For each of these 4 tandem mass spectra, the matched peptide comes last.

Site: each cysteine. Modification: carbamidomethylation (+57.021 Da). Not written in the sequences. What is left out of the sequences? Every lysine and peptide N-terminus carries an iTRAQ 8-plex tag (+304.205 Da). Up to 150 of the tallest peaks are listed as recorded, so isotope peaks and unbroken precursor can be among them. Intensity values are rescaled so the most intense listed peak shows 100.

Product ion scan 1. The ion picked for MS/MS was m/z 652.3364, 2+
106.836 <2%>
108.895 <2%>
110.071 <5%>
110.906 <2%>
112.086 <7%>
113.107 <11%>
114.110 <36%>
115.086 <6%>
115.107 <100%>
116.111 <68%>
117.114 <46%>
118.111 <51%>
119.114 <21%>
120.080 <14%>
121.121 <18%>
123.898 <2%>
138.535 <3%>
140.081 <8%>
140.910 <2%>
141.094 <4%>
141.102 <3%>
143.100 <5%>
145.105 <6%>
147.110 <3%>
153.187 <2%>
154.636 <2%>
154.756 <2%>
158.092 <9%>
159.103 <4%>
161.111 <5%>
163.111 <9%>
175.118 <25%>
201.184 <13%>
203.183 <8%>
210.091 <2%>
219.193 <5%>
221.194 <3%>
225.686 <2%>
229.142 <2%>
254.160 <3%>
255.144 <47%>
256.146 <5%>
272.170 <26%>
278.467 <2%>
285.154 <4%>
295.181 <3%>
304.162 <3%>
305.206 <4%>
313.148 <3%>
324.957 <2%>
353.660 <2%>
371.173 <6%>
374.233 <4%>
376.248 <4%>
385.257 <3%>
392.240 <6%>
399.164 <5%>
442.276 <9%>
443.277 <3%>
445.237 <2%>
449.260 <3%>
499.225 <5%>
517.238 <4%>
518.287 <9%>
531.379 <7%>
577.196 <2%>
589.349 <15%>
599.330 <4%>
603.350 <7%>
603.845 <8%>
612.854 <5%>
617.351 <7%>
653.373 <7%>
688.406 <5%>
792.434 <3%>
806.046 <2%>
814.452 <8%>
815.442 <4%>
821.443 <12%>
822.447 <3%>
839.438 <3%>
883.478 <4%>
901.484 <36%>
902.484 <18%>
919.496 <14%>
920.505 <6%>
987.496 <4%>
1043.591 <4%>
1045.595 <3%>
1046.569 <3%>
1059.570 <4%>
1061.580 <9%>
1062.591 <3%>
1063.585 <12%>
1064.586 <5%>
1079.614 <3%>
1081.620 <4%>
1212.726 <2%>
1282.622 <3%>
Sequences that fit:
- SGS[+79.9663]VFGIPR | secure
Fragment annotation: reporter ion = 115.107 | reporter ion = 116.111 | reporter ion = 118.111 | y2-17 = 255.144 | reporter ion = 117.114 | reporter ion = 114.110 | y2 = 272.170 | y1 = 175.118 | reporter ion = 119.114 | reporter ion = 121.121 | y5 = 589.349 | b6-98 = 821.443 | reporter ion = 113.107 | b3-98 = 518.287 | y1-17 = 158.092 | y4 = 442.276 | y8-98 = 814.452 | prec-98^2+ isotope = 603.845 | prec-98^2+ = 603.350 | b4-98 = 617.351 | R-17 immonium = 112.086 | b1 = 392.240 | y6 = 688.406 | y2-17 isotope = 256.146 | intact tag = 305.206 | y8-98 isotope = 815.442 | y2-18 = 254.160 | internal-VFG = 304.162 | b6-98 isotope = 822.447 | b2 = 449.260 | y3 = 385.257 | y5^2+ = 295.181 | y4 isotope = 443.277

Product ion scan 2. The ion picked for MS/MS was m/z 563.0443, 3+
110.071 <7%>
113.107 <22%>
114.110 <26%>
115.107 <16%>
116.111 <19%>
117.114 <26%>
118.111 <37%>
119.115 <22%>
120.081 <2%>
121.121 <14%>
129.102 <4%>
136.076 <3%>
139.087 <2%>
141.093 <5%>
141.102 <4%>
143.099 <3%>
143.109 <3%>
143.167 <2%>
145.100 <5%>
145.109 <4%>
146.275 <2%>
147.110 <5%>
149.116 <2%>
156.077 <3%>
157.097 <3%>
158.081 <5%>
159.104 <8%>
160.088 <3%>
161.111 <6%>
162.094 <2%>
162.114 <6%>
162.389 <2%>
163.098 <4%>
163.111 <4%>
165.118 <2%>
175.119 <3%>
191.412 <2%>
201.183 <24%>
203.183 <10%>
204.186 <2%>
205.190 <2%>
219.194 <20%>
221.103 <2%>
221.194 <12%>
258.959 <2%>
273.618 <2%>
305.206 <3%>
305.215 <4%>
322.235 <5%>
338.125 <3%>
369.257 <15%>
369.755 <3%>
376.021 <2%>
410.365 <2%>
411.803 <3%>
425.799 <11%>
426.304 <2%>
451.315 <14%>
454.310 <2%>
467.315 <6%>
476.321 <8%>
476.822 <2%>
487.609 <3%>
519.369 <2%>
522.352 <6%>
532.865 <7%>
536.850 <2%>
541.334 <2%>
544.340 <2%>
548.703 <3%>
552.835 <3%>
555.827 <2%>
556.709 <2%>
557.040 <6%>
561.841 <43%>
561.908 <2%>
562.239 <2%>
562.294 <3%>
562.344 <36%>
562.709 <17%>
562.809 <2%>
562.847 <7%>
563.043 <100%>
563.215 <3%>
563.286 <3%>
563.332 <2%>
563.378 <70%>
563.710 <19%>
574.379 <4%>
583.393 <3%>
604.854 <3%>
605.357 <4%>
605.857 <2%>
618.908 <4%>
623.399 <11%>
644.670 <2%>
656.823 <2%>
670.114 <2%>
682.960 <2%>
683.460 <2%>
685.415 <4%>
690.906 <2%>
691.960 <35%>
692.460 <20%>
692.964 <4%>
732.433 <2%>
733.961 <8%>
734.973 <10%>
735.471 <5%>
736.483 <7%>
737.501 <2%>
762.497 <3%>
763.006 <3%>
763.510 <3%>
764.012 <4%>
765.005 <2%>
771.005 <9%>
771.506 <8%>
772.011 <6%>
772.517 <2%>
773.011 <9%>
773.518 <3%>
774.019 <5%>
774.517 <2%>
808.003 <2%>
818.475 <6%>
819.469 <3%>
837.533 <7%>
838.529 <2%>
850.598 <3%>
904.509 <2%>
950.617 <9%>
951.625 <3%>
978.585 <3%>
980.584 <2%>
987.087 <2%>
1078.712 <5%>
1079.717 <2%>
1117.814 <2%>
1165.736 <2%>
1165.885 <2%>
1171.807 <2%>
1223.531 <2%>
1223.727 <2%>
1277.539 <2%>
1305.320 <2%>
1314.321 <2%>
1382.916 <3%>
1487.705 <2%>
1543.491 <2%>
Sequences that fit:
- KLTLTAK | secure
Fragment annotation: prec^3+ = 563.043 | reporter ion = 118.111 | reporter ion = 117.114 | reporter ion = 114.110 | reporter ion = 119.115 | reporter ion = 113.107 | reporter ion = 116.111 | reporter ion = 115.107 | b1^2+ = 369.257 | reporter ion = 121.121 | y1 = 451.315 | b2^2+ = 425.799 | y3 = 623.399 | y6 = 950.617 | b3^2+ = 476.321 | b4^2+ = 532.865 | y4 = 736.483 | y5 = 837.533 | y2 = 522.352 | b3-18^2+ = 467.315 | prec-18^3+ = 557.040 | b6^2+ = 618.908 | intact tag = 305.215 | b5-18^2+ = 574.379 | b1^2+ isotope = 369.755 | b5^2+ = 583.393 | y6 isotope = 951.625 | b2 = 850.598 | y5 isotope = 838.529 | b3^2+ isotope = 476.822 | b2^2+ isotope = 426.304 | b1 = 737.501

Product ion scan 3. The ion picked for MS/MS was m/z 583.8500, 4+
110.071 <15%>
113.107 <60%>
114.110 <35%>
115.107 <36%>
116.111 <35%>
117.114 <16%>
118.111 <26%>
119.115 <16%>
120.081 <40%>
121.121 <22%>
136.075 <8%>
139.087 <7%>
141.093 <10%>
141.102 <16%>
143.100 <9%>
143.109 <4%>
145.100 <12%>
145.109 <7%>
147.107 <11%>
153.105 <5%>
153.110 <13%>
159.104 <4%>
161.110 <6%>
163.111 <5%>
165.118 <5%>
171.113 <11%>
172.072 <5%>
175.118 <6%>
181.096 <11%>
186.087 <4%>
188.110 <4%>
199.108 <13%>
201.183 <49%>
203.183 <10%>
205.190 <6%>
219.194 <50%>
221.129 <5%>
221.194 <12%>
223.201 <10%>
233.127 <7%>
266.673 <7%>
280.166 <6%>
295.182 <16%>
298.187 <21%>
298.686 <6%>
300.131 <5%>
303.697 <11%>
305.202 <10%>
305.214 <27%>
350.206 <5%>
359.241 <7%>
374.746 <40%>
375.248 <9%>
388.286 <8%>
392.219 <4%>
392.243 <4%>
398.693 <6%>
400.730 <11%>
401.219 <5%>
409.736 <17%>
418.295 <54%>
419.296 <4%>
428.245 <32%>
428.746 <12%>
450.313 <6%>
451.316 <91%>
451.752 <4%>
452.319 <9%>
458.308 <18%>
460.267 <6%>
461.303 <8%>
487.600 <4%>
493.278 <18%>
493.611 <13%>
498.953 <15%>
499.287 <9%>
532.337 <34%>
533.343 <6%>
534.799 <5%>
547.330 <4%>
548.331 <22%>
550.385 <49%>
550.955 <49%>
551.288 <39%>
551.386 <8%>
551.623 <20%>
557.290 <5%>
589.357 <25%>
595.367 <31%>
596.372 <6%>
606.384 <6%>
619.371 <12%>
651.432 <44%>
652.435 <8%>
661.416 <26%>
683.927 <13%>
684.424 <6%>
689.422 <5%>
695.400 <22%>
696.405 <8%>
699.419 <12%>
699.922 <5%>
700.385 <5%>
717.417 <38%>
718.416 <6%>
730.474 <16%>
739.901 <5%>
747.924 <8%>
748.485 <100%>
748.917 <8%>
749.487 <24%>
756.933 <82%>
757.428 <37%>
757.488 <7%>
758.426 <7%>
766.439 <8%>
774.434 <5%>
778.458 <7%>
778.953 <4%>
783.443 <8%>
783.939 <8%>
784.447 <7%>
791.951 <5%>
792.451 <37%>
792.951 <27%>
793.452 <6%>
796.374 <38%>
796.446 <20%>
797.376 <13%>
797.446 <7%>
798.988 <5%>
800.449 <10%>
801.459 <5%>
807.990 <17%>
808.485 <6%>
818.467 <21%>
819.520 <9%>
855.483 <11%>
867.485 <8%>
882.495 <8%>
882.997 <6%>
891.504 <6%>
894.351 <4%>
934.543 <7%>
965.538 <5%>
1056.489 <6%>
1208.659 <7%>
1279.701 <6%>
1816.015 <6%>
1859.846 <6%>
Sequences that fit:
- LNGQTFKDAPTVK as its M+1 isotope | secure
Fragment annotation: y4 = 748.485 | y1 = 451.316 | b8^2+ = 756.933 | reporter ion = 113.107 | b1 = 418.295 | y2 = 550.385 | y3 = 651.432 | y4^2+ = 374.746 | b4 = 717.417 | b8^2+ isotope = 757.428 | b9^2+ = 792.451 | reporter ion = 115.107 | reporter ion = 114.110 | reporter ion = 116.111 | b2 = 532.337 | intact tag = 305.214 | b9^2+ isotope = 792.951 | reporter ion = 118.111 | b3 = 589.357 | y4 isotope = 749.487 | reporter ion = 121.121 | internal-KD = 548.331 | internal-FKD = 695.400 | b5 = 818.467 | internal-TFKD = 796.446 | y9^2+ = 807.990 | reporter ion = 117.114 | y4-18 = 730.474 | reporter ion = 119.115 | internal-PT = 199.108 | y7^2+ = 683.927 | internal-KDA = 619.371 | b7^2+ = 699.419 | internal-PT-28 = 171.113 | internal-PT-18 = 181.096 | b5-18 = 800.449 | y4^2+ isotope = 375.248 | y1 isotope = 452.319 | y5 = 819.520 | b9-17^2+ = 783.939 | y2 isotope = 551.386 | b11-18^2+ = 882.495 | b8-18^2+ = 747.924 | y3 isotope = 652.435 | internal-FKDA = 766.439 | internal-FKD isotope = 696.405 | b9-18^2+ = 783.443 | y6 = 934.543 | internal-TFKD isotope = 797.446 | b9-17^2+ isotope = 784.447 | b11^2+ = 891.504 | b11-18^2+ isotope = 882.997 | y7^2+ isotope = 684.424 | b9^2+ 2nd isotope = 793.452 | y9^2+ isotope = 808.485 | b4 isotope = 718.416 | b2 isotope = 533.343 | internal-NGQ = 300.131 | a4 = 689.422 | b6 = 965.538 | b5-18 isotope = 801.459 | b4-17 = 700.385 | internal-NG = 172.072 | b7^2+ isotope = 699.922 | b1 isotope = 419.296 | internal-GQ = 186.087

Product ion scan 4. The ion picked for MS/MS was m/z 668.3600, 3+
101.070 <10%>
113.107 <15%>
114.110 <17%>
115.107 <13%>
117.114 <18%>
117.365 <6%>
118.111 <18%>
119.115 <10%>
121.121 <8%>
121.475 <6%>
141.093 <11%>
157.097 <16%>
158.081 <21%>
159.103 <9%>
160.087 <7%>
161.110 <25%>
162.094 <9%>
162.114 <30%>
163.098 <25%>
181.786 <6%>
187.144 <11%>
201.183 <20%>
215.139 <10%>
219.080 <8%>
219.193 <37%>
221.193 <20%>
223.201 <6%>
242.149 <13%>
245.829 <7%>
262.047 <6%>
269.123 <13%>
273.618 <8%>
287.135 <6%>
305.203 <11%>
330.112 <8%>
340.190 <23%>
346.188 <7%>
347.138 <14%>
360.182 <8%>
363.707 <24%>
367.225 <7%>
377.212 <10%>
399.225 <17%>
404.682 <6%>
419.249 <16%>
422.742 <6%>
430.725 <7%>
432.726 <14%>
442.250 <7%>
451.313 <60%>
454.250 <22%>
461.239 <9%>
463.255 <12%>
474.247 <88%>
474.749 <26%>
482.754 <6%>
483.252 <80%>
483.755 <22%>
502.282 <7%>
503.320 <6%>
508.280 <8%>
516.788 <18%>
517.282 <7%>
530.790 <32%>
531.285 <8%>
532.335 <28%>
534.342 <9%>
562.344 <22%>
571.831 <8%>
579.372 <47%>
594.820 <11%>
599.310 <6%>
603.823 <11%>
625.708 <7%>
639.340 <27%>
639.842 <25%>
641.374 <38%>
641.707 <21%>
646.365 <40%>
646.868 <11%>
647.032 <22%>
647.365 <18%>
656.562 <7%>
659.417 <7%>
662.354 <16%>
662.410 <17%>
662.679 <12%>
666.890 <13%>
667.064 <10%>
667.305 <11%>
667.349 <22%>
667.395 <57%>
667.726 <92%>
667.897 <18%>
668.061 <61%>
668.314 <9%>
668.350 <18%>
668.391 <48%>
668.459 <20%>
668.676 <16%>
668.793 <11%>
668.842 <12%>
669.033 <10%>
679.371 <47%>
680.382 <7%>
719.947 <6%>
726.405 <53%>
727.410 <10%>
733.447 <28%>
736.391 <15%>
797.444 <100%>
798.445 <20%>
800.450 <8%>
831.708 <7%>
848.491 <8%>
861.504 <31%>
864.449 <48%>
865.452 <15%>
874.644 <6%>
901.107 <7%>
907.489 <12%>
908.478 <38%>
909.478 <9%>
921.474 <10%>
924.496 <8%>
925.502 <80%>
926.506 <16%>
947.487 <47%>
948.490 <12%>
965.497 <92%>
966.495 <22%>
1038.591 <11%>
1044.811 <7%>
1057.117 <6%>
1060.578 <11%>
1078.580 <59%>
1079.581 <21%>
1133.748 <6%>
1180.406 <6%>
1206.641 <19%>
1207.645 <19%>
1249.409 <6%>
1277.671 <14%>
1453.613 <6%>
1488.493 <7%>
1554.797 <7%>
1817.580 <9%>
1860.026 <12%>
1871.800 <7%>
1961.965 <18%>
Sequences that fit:
- NLM[+15.9949]GQTIQAM[+15.9949]QK | secure
Fragment annotation: y4 = 797.444 | b6 = 965.497 | y5 = 925.502 | y1 = 451.313 | b7 = 1078.580 | y3 = 726.405 | b5 = 864.449 | b3 = 679.371 | b6-18 = 947.487 | y2 = 579.372 | y5-17 = 908.478 | y5-64 = 861.504 | y4-64 = 733.447 | b2 = 532.335 | y3^2+ = 363.707 | y2-17 = 562.344 | prec-64^3+ = 647.032 | b6 isotope = 966.495 | b7 isotope = 1079.581 | y4 isotope = 798.445 | b8 = 1206.641 | b8 isotope = 1207.645 | reporter ion = 118.111 | reporter ion = 117.114 | prec-64^3+ isotope = 647.365 | y3-64 = 662.410 | y4^2+ = 399.225 | reporter ion = 114.110 | y5 isotope = 926.506 | b1 = 419.249 | prec-18^3+ = 662.354 | b4 = 736.391 | b5 isotope = 865.452 | reporter ion = 113.107 | b9 = 1277.671 | internal-QAM[+15.9949] = 347.138 | internal-GQT-18 = 269.123 | reporter ion = 115.107 | internal-IQ = 242.149 | y5^2+ = 463.255 | b6-18 isotope = 948.490 | prec-18^3+ isotope = 662.679 | b7-18 = 1060.578 | y6 = 1038.591 | internal-TI-28 = 187.144 | reporter ion = 119.115 | internal-TI = 215.139 | y3 isotope = 727.410 | Q immonium = 101.070 | y5-17 isotope = 909.478 | reporter ion = 121.121 | internal-AM[+15.9949] = 219.080 | b5-64 = 800.450 | b3 isotope = 680.382 | y4-64^2+ = 367.225 | internal-GQT = 287.135

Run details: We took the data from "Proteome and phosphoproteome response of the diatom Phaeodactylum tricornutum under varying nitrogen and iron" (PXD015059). Sample organism: Phaeodactylum tricornutum. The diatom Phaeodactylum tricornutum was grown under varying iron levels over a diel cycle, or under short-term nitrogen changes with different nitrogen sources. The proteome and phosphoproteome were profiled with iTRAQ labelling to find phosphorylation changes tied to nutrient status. The mass spectrometer was LTQ Orbitrap Velos.